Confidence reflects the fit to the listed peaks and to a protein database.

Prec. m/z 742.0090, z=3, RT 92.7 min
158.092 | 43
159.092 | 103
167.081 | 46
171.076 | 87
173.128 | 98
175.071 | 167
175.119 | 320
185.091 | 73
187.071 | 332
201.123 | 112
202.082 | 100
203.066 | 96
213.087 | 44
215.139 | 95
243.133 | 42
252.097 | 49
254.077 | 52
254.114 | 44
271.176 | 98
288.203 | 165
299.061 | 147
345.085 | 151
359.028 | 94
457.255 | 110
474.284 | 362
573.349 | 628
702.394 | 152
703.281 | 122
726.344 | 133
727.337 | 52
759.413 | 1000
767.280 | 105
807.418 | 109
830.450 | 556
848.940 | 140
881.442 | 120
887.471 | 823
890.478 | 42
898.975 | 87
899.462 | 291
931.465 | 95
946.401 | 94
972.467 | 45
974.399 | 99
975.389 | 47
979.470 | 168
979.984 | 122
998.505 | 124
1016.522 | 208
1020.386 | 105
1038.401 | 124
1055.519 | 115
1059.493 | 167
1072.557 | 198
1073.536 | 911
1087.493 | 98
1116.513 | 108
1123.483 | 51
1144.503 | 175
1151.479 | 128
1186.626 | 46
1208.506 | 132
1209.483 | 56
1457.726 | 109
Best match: DSC(+57.02)TM(+15.99)RPSSLGQ(+0.98)GAGEVWLR, probability 98%
Molecular formula: C91H146N28O33S2
Error: +0.1 ppm
Intensity explained: 78%
Protein's organism: Homo sapiens
Peaks accounted for: y1-NH3 = 158.09 | immonium W = 159.09 | int PS-H2O = 167.08 | int SL-CO = 173.13 | a2 = 175.07 | y1 = 175.12 | int PS = 185.09 | int GQ(+0.98) = 187.07 | int SL = 201.12 | b2 = 203.07 | y2-NH3 = 271.18 | y2 = 288.20 | b3-H2O = 345.09 | y3-NH3 = 457.26 | y3 = 474.28 | y4 = 573.35 | y5 = 702.39 | b6-CH4SO = 703.28 | y6 = 759.41 | b6 = 767.28 | y15(2+) = 807.42 | y7 = 830.45 | y8 = 887.47 | y17-CH4SO(2+) = 899.46 | y17(2+) = 931.47 | b9-CH4SO = 974.40 | y9-H2O = 998.51 | y9 = 1016.52 | b9-H2O = 1020.39 | b9 = 1038.40 | y10-H2O = 1055.52 | y10 = 1073.54 | a10 = 1123.48 | b11-CH4SO = 1144.50 | b10 = 1151.48 | y11 = 1186.63 | b11 = 1208.51 | y14 = 1457.73

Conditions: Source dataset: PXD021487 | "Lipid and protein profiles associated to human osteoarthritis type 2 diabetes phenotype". The sample comes from Homo sapiens. Human articular cartilage from osteoarthritis patients with or without type 2 diabetes was profiled to find protein (and lipid) differences linked to the metabolic osteoarthritis/diabetes phenotype. The proteomic part uses label-free shotgun LC-MS/MS of cartilage digests. Conditions of this sample: material: cartilage tissue; clinical group: osteoarthritis; extract: tryptic peptide digest. Proteins were cut into peptides with trypsin. Mass spectrometer Q Exactive, fragmentation HCD.